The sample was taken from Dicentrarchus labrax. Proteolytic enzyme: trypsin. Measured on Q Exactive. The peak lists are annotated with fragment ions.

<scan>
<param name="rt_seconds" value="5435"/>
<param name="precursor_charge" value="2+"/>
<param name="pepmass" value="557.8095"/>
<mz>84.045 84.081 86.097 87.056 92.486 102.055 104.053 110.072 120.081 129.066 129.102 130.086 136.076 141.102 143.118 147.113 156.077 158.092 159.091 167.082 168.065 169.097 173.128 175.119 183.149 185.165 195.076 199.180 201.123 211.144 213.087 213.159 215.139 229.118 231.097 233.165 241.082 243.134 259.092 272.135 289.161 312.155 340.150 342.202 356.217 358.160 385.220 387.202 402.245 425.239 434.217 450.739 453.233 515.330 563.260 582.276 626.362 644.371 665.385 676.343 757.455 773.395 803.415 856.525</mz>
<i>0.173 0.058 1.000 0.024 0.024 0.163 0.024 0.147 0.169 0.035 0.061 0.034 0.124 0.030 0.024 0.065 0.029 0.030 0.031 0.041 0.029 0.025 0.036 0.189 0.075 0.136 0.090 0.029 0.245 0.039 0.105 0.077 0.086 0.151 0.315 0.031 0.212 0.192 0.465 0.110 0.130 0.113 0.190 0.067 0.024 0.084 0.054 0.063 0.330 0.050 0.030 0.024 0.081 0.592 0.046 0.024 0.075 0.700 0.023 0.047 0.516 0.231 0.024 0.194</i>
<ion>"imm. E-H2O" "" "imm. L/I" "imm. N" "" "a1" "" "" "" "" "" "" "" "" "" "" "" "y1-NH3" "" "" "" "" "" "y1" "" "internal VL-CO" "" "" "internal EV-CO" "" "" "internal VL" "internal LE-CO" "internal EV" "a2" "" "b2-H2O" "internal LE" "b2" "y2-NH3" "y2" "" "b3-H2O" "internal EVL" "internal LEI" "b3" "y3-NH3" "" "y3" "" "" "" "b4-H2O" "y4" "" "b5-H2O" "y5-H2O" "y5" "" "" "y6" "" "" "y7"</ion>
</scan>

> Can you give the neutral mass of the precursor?
(m/z − 1.00728) × 2 = 1113.604 Da.

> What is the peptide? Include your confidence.
EEVLEILNR, probability 0.99

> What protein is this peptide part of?
Mevalonate kinase (mvk, A0A8C4IFH7), residues 385 to 393.